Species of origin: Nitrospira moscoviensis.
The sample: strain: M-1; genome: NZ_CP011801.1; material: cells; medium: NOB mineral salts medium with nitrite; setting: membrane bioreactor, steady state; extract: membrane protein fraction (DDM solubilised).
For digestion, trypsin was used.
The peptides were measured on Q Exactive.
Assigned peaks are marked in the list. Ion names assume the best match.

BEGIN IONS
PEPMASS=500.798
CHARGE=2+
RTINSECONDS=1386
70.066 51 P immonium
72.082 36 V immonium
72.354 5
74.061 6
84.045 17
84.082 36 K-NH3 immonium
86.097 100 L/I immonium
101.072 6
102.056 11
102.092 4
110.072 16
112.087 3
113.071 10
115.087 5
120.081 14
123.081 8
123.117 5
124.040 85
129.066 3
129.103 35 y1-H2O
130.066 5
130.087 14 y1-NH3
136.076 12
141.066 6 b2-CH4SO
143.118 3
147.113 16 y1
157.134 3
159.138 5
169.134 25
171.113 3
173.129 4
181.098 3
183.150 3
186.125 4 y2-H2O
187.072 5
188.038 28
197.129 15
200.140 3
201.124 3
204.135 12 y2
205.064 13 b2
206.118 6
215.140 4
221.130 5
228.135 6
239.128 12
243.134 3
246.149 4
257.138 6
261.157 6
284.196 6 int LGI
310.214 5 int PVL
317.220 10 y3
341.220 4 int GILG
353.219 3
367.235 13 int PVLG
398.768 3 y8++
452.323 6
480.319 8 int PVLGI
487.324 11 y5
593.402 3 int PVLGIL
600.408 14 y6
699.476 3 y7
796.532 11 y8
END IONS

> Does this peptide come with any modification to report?
Yes; oxidation on M2.

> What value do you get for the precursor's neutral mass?
First m/z − 1.00728, then × 2: 999.581 Da.

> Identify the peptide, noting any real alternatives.
1) GM(ox)PVLGILGK (almost certain, 99%)

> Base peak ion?
The ion observed at m/z 86.097 is L/I immonium. It represents the immonium ion of leucine or isoleucine.

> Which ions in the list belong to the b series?
b2.

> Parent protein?
Putative Nitrite oxidoreductase, alpha subunit (NITMOv2_4534, A0A0K2GIY8), residues 227 to 236 (not unique: other genes encoding it, 2).